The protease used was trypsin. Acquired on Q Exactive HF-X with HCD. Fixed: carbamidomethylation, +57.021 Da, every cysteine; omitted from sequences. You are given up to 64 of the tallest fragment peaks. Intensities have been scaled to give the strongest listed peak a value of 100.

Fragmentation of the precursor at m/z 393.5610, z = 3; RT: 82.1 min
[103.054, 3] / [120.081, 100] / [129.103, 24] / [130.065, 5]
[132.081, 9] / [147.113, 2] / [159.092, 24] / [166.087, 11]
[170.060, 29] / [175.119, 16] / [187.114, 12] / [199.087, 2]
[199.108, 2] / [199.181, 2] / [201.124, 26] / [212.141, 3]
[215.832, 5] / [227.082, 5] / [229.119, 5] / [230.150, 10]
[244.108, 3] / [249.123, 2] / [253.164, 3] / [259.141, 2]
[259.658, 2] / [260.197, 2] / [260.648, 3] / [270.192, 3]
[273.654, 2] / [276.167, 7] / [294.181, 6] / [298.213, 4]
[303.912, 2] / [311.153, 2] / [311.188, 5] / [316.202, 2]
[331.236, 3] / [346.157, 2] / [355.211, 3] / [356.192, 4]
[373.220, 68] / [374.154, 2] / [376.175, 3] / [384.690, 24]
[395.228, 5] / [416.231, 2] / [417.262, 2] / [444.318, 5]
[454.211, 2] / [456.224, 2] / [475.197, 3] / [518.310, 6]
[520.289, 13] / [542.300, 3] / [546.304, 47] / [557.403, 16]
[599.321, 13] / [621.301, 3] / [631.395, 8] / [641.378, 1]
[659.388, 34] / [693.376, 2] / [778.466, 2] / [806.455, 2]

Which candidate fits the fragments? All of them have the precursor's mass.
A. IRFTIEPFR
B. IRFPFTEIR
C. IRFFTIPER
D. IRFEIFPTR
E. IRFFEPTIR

Candidate D, IRFEIFPTR.

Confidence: very strong
Fragment ions: y(1) +R at 175.119, y(2) +T at 276.167, y(3) +P at 373.220, y(3)++ at 187.114, y(4) +F at 520.289, y(4)++ at 260.648, b(2) +IR at 270.192, b(3) +F at 417.262, b(4) +E at 546.304, b(4)++ at 273.654, b(5) +I at 659.388, b(6) +F at 806.455, y(2)-NH3 at 259.141, y(3)-H2O at 355.211, y(3)-NH3 at 356.192, b(2)-NH3 at 253.164, b(5)-H2O at 641.378, a(4) at 518.310, a(5) at 631.395, a(6) at 778.466, internal-PT at 199.108, imm. F at 120.081